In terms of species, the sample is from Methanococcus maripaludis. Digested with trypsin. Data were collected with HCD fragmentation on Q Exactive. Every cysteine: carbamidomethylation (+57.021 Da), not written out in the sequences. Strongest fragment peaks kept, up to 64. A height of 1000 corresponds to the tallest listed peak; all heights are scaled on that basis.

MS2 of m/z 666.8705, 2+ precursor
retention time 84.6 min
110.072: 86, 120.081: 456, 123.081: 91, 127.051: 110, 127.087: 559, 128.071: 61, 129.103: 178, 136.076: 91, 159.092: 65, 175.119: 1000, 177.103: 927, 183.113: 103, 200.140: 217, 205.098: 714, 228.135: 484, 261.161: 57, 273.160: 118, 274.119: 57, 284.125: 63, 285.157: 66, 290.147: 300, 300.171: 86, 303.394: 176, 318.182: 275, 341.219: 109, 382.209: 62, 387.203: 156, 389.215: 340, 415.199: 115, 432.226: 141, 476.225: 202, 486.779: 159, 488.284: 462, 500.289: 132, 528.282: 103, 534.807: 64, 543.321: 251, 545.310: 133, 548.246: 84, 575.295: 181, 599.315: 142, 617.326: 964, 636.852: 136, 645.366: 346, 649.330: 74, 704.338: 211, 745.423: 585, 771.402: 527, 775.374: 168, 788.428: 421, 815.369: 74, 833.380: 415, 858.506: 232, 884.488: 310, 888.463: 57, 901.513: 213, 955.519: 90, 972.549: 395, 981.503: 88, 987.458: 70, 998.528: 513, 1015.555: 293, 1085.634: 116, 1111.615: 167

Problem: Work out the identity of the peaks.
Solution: 175.119 = y1 +R, 290.147 = y2 +D, 389.215 = y3 +V, 488.284 = y4 +V, 617.326 = y5 +E, 788.428 = y6 +K[+43.0058], 901.513 = y7 +L, 1015.555 = y8 +N, 205.098 = b2 +GF, 318.182 = b3 +L, 432.226 = b4 +N, 545.310 = b5 +L, 599.315 = y5-H2O, 771.402 = y6-NH3, 884.488 = y7-NH3, 998.528 = y8-NH3, 1111.615 = y9-NH3, 300.171 = b3-H2O, 415.199 = b4-NH3, 528.282 = b5-NH3, 177.103 = a2, 200.140 = int LN-CO, 228.135 = int LN, 261.161 = int FL, 341.219 = int LNL, 120.081 = immonium F

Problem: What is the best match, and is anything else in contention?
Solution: GFLNLK[+43.0058]EVVDR (90%)

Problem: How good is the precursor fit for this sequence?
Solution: Calculated m/z 666.8672 implies an error of +5.0 ppm.

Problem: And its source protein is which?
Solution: Phenylalanine--tRNA ligase alpha subunit (pheS, Q6LX56), residues 166 to 176.

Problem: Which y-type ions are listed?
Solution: y1, y2, y3, y4, y5, y6, y7 and y8.

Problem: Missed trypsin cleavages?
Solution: None were missed.